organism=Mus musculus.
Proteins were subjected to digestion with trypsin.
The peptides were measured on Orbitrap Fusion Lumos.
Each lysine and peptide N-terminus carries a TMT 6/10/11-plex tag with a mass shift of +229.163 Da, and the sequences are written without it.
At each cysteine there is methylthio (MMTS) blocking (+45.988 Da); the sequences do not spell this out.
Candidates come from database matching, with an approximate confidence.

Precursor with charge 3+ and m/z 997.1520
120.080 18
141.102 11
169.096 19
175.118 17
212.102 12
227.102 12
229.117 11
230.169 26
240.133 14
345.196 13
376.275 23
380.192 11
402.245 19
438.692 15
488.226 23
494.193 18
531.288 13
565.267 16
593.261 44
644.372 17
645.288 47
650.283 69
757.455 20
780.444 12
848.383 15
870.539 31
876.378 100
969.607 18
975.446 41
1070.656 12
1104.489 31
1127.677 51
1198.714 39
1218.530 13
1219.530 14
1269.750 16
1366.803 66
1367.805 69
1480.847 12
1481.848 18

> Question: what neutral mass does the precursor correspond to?
It comes to 2988.434 Da, via (m/z − 1.00728) × 3.

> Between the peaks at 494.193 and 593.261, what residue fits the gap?
The gap is 99.068, which matches valine (V), residue mass 99.068.

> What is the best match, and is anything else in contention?
1) DCVGPEVENACANPAAGTVILLENLR: very high, 99%

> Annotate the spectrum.
m/z 141.102: PA-CO internal
m/z 169.096: PA internal
m/z 175.118: y_1
m/z 212.102: NP internal
m/z 227.102: PE internal
m/z 229.117: EV internal
m/z 230.169: intact tag
m/z 240.133: PAA internal
m/z 345.196: b_1
m/z 402.245: y_3
m/z 494.193: b_2
m/z 531.288: y_4
m/z 565.267: a_3
m/z 593.261: b_3
m/z 644.372: y_5
m/z 650.283: b_4
m/z 757.455: y_6
m/z 848.383: a_6
m/z 870.539: y_7
m/z 876.378: b_6
m/z 969.607: y_8
m/z 975.446: b_7
m/z 1070.656: y_9
m/z 1104.489: b_8
m/z 1127.677: y_10
m/z 1198.714: y_11
m/z 1218.530: b_9
m/z 1219.530: b_9 isotope
m/z 1269.750: y_12
m/z 1366.803: y_13
m/z 1367.805: y_13 isotope
m/z 1480.847: y_14
m/z 1481.848: y_14 isotope